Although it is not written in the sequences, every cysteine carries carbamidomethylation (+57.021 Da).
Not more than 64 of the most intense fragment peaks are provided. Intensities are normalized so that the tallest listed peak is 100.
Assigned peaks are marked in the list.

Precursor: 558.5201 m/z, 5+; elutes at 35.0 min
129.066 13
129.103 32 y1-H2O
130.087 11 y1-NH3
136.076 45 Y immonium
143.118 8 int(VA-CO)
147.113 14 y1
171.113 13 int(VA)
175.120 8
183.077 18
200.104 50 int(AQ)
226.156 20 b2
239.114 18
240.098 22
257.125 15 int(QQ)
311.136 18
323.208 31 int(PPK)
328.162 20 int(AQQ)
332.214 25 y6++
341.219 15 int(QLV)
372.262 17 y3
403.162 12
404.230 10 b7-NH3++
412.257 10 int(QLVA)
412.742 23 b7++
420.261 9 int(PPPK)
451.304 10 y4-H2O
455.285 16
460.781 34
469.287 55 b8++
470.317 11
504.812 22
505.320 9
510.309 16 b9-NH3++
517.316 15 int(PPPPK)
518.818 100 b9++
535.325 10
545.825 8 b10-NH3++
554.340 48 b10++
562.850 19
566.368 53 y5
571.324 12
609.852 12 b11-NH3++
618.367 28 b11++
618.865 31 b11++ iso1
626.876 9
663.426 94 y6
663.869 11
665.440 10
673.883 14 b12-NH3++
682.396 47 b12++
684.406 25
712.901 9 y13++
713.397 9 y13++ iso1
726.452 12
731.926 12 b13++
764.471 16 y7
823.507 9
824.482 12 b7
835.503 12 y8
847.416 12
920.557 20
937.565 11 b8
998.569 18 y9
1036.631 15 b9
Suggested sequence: KPRINSQLVAQQVAQQYATPPPPKK via the M+1 peak (fairly confident, 90%)
Mods: none | Formula: C125H207N37O35 | Calculated monoisotopic mass: 2786.5555 Da | Matched intensity: 74% | Cleavages seen: 15 of 24 | Organism: Homo sapiens

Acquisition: Source organism: Homo sapiens. The digestion used trypsin. How were the ions fragmented? By HCD.